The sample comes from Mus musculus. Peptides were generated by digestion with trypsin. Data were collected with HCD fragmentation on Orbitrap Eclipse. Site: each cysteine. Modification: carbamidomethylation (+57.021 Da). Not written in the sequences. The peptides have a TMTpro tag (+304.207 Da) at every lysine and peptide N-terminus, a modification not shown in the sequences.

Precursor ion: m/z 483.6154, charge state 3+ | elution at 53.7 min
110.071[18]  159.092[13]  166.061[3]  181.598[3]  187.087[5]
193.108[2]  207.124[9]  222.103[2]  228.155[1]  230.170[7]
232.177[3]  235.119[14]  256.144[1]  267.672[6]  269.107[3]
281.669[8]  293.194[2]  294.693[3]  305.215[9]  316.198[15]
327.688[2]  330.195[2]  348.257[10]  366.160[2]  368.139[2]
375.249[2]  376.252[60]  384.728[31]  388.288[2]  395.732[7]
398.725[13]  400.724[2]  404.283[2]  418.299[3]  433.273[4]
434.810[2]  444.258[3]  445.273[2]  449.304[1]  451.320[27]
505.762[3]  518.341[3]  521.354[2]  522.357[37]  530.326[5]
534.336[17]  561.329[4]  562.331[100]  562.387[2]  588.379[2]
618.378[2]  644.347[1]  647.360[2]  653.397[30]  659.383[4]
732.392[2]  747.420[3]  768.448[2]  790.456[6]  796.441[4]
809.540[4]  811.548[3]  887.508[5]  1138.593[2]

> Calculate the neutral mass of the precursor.
Applying (m/z − 1.00728) × 3 yields 1447.824 Da.

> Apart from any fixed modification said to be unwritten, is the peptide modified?
No reportable modification.

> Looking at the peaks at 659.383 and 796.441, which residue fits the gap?
That is a gap of 137.058, so it matches histidine (H) (residue mass 137.059).

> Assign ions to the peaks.
451.32 = y1 | 522.36 = y2 | 653.40 = y3 | 790.46 = y4 | 395.73 = y4^2 | 887.51 = y5 | 444.26 = y5^2 | 376.25 = b1 | 562.33 = b2 | 659.38 = b3 | 796.44 = b4 | 398.73 = b4^2 | 348.26 = a1 | 534.34 = a2 | 768.45 = a4 | 207.12 = int. PH-CO | 235.12 = int. PH | 269.11 = int. HM | 366.16 = int. PHM | 110.07 = imm. H | 159.09 = imm. W | 305.22 = intact tag

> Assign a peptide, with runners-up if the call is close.
AWPHMAK [firm]